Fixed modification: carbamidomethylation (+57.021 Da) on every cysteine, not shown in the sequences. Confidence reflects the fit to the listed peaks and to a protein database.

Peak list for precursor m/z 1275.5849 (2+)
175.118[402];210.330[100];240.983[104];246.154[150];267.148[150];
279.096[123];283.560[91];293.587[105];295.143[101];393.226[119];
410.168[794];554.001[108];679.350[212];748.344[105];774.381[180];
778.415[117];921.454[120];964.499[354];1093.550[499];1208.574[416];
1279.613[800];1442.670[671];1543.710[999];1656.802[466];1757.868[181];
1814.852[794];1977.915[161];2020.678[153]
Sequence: FFDYYGTLTYADEWVQSAFAR [secure, 99%]
Calculated mass: 2549.1539 Da; Precursor mass error: +0.5 ppm; Share of listed intensity explained: 88%; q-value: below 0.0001; Species: Phaeodactylum tricornutum; Observed mass: 2549.155 Da; Order not shown by the fragments: Q16-A18
Matched peaks:
y1 175.118
y2 246.154
y3 393.226
y6 679.350
y7 778.415
y8 964.499
y9 1093.550
y10 1208.574
y11 1279.613
y12 1442.670
y13 1543.710
y14 1656.802
y15 1757.868
y16 1814.852
y17 1977.915
b2 295.143
b3 410.168
a2 267.148
internal-DY 279.096

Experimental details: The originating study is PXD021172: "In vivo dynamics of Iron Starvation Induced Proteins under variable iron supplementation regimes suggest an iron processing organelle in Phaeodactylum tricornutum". The biological material was derived from Phaeodactylum tricornutum. Experimental condition: material: cells. Proteolysis was carried out with trypsin. Acquired on Q Exactive Plus.